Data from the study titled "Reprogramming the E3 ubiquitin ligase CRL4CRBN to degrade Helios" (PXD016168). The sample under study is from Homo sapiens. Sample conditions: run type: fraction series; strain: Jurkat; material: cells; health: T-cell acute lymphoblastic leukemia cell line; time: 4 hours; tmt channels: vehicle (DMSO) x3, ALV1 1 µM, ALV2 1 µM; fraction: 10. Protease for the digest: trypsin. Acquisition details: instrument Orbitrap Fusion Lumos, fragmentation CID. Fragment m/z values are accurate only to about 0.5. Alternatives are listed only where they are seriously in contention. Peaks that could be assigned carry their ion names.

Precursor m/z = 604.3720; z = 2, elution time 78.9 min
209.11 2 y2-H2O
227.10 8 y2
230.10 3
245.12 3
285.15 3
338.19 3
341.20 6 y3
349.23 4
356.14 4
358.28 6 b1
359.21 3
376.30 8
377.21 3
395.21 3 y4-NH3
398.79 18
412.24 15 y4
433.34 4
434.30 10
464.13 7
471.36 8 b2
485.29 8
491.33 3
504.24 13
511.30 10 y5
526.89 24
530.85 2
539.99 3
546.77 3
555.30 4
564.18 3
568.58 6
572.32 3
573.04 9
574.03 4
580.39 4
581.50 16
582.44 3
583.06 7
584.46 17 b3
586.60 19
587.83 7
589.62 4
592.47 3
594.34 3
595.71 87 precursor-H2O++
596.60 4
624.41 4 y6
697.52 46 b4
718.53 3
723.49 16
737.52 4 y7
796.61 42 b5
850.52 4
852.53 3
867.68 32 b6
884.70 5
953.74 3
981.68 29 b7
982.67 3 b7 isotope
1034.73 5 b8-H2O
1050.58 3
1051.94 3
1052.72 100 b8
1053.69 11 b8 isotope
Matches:
* [+229.1629]-QLLIVANAH | 0.50
* [+229.1629]-QLILVANAH | 0.50